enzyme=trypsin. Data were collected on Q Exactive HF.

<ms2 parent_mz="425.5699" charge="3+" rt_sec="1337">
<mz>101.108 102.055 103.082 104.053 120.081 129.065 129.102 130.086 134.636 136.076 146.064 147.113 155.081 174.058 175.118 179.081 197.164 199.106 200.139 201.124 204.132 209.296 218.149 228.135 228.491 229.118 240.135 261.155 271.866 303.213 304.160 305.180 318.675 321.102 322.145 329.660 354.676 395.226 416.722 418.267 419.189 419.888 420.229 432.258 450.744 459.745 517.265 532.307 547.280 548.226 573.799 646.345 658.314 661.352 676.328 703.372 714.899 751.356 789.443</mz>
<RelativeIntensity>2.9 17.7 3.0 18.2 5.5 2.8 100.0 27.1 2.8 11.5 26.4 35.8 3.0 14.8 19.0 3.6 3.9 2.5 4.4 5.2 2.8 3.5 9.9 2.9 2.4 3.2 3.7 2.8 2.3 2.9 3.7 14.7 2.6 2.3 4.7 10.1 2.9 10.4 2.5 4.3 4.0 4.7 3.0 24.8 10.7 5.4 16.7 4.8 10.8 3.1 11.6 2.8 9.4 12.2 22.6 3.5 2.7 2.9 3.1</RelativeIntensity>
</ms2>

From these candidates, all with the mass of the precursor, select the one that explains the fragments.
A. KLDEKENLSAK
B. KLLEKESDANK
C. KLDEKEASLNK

KLDEKENLSAK, listed as A.

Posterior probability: 99%
Identified fragments: a1 101.108 | imm E 102.055 | y1-H2O 129.102 | y1-NH3 130.086 | y1 147.113 | y2-H2O 200.139 | y2-NH3 201.124 | y2 218.149 | y3 305.180 | y7^2+ 395.226 | y4 418.267 | parent-NH3^3+ 419.888 | y8-H2O^2+ 450.744 | y8^2+ 459.745 | y9^2+ 517.265 | y5 532.307 | y10^2+ 573.799 | y6 661.352 | y7 789.443